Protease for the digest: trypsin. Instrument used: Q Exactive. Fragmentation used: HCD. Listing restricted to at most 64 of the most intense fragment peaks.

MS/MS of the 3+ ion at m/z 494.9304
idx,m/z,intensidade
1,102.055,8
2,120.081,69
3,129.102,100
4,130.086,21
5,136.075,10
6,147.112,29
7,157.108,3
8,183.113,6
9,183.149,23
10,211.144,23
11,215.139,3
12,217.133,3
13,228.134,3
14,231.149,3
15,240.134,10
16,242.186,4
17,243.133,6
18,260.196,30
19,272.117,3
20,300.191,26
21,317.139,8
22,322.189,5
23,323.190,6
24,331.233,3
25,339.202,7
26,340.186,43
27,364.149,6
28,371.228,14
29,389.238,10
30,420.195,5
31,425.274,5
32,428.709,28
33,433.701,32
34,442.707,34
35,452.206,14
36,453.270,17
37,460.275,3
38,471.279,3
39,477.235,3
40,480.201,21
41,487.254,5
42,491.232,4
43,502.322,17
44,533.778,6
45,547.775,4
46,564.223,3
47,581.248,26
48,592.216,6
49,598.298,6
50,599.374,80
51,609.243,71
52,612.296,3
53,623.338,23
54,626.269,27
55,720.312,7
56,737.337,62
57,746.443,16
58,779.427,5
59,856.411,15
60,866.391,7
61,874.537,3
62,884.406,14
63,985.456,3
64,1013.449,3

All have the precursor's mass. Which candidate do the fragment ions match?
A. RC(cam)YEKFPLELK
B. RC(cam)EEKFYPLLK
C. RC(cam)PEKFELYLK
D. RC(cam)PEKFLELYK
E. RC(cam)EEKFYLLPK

The answer is RC(cam)YEKFPLELK, option A.

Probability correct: 99%
Fragment assignments: 102.055 imm E, 120.081 imm F, 129.102 y1-H2O, 130.086 y1-NH3, 136.075 imm Y, 147.112 y1, 183.149 internal-PL-CO, 211.144 internal-PL, 215.139 internal-LE-CO, 242.186 y2-H2O, 243.133 internal-LE, 260.196 y2, 300.191 y5^2, 317.139 b2, 340.186 internal-PLE, 371.228 y3-H2O, 389.238 y3, 433.701 b6-H2O^2, 442.707 b6^2, 452.206 a3, 453.270 internal-PLEL, 480.201 b3, 487.254 internal-FPLE, 491.232 b7^2, 502.322 y4, 547.775 b8^2, 581.248 a4, 592.216 b4-NH3, 599.374 y5, 609.243 b4, 612.296 b9^2, 720.312 b5-NH3, 737.337 b5, 746.443 y6, 856.411 a6, 866.391 b6-H2O, 874.537 y7, 884.406 b6